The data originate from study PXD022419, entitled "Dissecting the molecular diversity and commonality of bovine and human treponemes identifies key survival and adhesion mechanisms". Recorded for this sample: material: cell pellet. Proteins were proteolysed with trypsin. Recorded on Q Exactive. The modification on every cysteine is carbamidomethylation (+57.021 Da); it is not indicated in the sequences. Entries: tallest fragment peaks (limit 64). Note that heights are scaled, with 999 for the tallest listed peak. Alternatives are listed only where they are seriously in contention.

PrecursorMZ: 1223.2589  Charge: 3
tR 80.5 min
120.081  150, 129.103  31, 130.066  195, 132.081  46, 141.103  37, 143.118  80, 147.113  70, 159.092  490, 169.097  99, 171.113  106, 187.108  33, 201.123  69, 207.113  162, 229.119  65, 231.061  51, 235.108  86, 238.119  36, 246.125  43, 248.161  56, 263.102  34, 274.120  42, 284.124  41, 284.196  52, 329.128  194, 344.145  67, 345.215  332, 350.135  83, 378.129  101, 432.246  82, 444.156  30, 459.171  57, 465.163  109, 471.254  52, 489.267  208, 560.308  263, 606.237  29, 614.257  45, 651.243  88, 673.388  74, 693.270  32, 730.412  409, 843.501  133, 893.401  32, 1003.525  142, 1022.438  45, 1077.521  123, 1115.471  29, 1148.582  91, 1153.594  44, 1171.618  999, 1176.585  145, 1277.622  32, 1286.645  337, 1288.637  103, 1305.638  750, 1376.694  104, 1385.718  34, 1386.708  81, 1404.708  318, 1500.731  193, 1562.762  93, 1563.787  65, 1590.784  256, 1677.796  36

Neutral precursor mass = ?
The m/z less the proton mass (1.00728), all multiplied by 3, is 3666.755 Da.

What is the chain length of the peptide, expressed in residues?
33 residues in total.

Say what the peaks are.
- imm. F, 120.08
- y1-H2O, 129.10
- PA-CO internal, 141.10
- a2, 143.12
- y1, 147.11
- imm. W, 159.09
- PA internal, 169.10
- b2, 171.11
- EV-CO internal, 201.12
- SF-CO internal, 207.11
- EV internal, 229.12
- DD internal, 231.06
- SF internal, 235.11
- WS-CO internal, 246.13
- y2, 248.16
- FD internal, 263.10
- WS internal, 274.12
- DPA internal, 284.12
- b3, 284.20
- PAC internal, 329.13
- DDI internal, 344.15
- y3, 345.22
- SFD internal, 350.14
- FDD internal, 378.13
- y4, 432.25
- DPAC internal, 444.16
- DDID internal, 459.17
- SFDD internal, 465.16
- y5-H2O, 471.25
- y5, 489.27
- y6, 560.31
- y7, 673.39
- y8, 730.41
- y9, 843.50
- y10, 1003.53
- b9, 1077.52
- y12-H2O, 1153.59
- y12, 1171.62
- b10, 1176.59
- y13, 1286.65
- b11, 1305.64
- y14, 1385.72
- b12-H2O, 1386.71
- b12, 1404.71
- y15, 1500.73
- b13, 1590.78
- b14, 1677.80

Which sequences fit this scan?
GIIETYDREVEVWSFDDIDVDPACIGLAGSPTK
Est. probability: 99%

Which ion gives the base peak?
m/z 1171.618 is labelled y12, which refers to the last 12 residues (PACIGLAGSPTK), charge 1+.

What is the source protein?
Electron transfer flavoprotein subunit beta (etfB, A0A0B7GYW9, Treponema phagedenis), residues 192 to 224.

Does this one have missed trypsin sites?
n = 1; after R8.